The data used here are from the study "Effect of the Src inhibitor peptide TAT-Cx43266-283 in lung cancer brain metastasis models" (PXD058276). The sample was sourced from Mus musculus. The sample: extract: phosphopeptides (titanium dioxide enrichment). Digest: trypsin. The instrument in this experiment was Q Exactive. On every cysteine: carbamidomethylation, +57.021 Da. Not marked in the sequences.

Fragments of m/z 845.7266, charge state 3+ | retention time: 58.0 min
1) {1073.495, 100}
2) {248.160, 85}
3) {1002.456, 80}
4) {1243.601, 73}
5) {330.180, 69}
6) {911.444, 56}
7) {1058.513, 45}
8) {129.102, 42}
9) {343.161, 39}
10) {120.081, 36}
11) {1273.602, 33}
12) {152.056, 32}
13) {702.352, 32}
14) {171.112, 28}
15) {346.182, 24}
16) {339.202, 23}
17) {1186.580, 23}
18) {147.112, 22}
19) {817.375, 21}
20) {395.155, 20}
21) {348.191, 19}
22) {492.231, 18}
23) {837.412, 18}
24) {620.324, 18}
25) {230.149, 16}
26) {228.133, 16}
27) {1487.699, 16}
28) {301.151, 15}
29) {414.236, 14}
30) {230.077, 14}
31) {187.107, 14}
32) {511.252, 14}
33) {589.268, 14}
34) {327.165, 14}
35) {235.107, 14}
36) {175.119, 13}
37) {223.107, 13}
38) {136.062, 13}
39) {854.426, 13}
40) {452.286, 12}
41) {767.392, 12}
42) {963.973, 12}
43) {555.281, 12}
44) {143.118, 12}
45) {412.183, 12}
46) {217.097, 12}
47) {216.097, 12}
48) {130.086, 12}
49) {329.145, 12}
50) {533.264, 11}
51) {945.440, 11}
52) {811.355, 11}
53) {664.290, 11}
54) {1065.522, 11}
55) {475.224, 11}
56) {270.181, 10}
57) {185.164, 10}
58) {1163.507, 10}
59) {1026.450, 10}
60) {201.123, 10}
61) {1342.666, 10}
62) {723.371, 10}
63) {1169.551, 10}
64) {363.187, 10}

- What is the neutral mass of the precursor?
  The value is 2534.158 Da, the product of (m/z − 1.00728) and 3.

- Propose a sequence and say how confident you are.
  LGGDVS(ph)PTQIDVSQFGSFKEDTK
Certainty: almost certain

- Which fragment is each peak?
  120.081  Imm-F
129.102  y1-H2O
130.086  y1-NH3
143.118  a2
147.112  y1
171.112  b2
187.107  VS internal
216.097  SQ internal
228.133  b3
230.077  GGD internal
230.149  y2-H2O
248.160  y2
327.165  PTQ internal
329.145  GGDV internal
343.161  b4
363.187  y3
492.231  y4
511.252  b6-H3PO4
620.324  y5
767.392  y6
837.412  b9-H3PO4
854.426  y7
911.444  y8
963.973  y17(2+)
1058.513  y9
1065.522  b11-H3PO4
1169.551  y10-NH3
1186.580  y10
1273.602  y11
1487.699  y13
Another precursor seems to contribute: FSLVGIAGQDLNEGNR, charge 2, m/z 845.43; its peaks: y1 175.119, b2 235.107, y3 346.182, b3 348.191, y4 475.224, y5 589.268, y6 702.352, y7 817.375, y8 945.440, y9 1002.456, y10 1073.495, y12 1243.601, y13 1342.666